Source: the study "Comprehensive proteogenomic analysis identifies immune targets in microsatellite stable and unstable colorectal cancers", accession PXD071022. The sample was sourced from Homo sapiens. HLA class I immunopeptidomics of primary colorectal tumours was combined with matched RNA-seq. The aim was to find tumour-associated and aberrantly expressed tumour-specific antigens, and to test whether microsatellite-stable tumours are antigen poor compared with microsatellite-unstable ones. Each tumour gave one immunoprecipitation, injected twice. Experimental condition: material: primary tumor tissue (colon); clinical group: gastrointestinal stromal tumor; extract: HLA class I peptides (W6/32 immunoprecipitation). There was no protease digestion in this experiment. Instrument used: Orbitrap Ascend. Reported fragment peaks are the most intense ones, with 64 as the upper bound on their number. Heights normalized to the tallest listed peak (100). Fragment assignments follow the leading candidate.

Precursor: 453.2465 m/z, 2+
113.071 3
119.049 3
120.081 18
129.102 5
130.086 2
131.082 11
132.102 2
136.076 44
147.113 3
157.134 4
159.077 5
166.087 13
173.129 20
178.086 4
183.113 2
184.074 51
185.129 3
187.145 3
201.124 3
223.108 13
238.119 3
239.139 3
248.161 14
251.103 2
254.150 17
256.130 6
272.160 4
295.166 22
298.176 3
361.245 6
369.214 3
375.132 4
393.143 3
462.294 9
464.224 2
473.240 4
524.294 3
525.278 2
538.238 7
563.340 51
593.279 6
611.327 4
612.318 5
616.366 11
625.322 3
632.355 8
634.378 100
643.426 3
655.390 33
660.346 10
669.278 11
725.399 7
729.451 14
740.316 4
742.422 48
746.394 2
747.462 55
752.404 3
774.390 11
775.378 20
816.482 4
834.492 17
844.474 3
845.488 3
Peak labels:
  132.102 y1+ +L
  655.390 y6+
  742.422 y7+ +S
  251.103 b2+ +YS
  464.224 b4+ +GR
  660.346 b6+ +PV
  774.390 b7+ +N
  725.399 y7-NH3+
  223.108 a2+
  632.355 a6+
  746.394 a7+
  136.076 imm. Y
Best candidate: YSGRPVNL, 0.99
Modified residues: none
Calculated monoisotopic mass: 904.4767 Da
Precursor error: +2.0 ppm
Matched intensity: 24%
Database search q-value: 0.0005
Species: Homo sapiens
Residues the ladder does not order: G3-R4, P5-V6
Likely interfering peptide: ASLATTLTK, charge 2, m/z 453.27; its peaks: y1+ 147.113, b2+ 159.077, y2+ 248.161, b3+ 272.160, y3+ 361.245, y4+ 462.294, y5+ 563.340, y6+ 634.378, y7+ 747.462, y8+ 834.492